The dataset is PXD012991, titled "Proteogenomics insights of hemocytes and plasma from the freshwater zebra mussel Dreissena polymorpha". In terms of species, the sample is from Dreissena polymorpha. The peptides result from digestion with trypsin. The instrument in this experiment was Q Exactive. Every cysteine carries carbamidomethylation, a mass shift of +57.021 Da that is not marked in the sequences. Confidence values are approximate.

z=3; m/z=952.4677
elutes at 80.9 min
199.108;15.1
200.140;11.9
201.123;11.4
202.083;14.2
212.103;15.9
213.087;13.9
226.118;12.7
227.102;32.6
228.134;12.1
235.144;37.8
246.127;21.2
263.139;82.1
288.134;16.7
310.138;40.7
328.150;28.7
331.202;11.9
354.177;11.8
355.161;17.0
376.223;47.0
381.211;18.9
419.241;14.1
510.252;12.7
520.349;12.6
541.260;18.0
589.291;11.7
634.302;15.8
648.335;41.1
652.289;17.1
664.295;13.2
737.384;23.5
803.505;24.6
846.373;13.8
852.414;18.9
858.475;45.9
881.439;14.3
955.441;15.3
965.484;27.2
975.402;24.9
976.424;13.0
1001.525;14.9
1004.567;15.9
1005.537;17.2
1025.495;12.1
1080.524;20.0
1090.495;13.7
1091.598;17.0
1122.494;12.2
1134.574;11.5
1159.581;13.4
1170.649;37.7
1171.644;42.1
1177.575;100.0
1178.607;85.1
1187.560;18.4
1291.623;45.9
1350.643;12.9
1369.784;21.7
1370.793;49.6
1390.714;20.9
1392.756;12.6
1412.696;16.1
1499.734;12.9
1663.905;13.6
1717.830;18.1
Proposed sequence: VYIVYGDASGIPETVNPDLDNLESFK
Confidence: 99%
Modified residues: none; Error: -3.5 ppm; Share of listed intensity explained: 39%; Cleavages seen: 13 of 25; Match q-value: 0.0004; Source protein: Phosphatidylinositol-glycan-specific phospholipase D (DPMN_177083, A0A9D4E841); Residues: 444-469; Precursor neutral mass: 2854.381 Da; Order not fixed by the main ion series: V1-Y2, V4-A8, S9-G10, P12-V15, N21-L22, S24-K26
Peak identities:
mz,ion
381.211,y3
510.252,y4
737.384,y6
852.414,y7
965.484,y8
1080.524,y9
1177.575,y10
589.291,y10 2+
1291.623,y11
1717.830,y15
263.139,b2
376.223,b3
881.439,b8
1025.495,b10
1159.581,y10-H2O
235.144,a2
310.138,PET-H2O internal
328.150,PET internal
541.260,PETVN internal